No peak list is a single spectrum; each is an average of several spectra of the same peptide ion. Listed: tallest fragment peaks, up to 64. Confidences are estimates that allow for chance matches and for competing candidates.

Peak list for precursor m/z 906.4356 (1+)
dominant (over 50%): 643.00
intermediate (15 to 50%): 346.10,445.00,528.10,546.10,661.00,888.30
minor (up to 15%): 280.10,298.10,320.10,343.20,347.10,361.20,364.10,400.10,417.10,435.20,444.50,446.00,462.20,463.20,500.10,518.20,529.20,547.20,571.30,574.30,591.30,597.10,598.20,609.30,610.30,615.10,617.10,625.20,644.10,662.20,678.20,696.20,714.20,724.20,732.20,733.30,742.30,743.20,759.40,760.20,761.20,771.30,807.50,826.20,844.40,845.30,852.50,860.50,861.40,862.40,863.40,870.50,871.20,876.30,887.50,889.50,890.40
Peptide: Q[-17.0265]WFTDVK - firm, 99%
Calculated monoisotopic mass: 905.4283 Da; Share of listed intensity explained: 63%; Protein: Large ribosomal subunit protein bL21 (rplU, P0AG48); Residues the ladder does not order: Q1-W2
Fragment annotation:
- 609.30: y5
- 445.00: b3
- 546.10: b4
- 661.00: b5
- 760.20: b6
- 528.10: b4-H2O
- 643.00: b5-H2O
- 417.10: a3
- 888.30: p-H2O
- 446.00: b3 isotope
- 529.20: b4-H2O isotope
- 547.20: b4 isotope
- 610.30: y5 isotope
- 644.10: b5-H2O isotope
- 761.20: b6 isotope

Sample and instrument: The sample was prepared from Escherichia coli. These are CID spectra. MS2 resolution: low (0.5 m/z tolerance).